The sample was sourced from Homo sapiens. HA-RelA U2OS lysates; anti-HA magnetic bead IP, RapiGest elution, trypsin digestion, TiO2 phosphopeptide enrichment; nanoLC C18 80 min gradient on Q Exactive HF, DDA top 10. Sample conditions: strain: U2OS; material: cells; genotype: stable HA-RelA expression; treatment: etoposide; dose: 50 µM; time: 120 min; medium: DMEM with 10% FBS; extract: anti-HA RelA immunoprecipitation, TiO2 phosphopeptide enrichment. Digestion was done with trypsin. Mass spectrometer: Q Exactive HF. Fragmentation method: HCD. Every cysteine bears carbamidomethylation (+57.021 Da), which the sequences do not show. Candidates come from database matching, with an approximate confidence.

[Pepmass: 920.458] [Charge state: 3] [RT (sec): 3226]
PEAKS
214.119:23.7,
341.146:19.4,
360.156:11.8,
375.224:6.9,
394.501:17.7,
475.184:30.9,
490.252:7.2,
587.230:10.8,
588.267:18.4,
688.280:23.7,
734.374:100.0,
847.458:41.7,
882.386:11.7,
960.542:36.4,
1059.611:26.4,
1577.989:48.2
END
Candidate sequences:
1. NVEDETPQDLTEESLVLLPFDDLK - 90%
Mods: none
Molecular formula: C121H191N27O46
Theoretical neutral mass: 2758.3437 Da
Bond coverage: 9 of 23
Protein match: NF-kappa-B inhibitor epsilon (NFKBIE, O00221)
Position in protein: 467-490
Observed mass: 2758.352 Da
Interpreted peaks: b2 (214.119) | internal PQD (341.146) | internal PFD (360.156) | y3 (375.224) | internal PFDD (475.184) | y4 (490.252) | b5 (587.230) | internal PFDDL (588.267) | b6 (688.280) | y6 (734.374) | y7 (847.458) | y8 (960.542) | y9 (1059.611)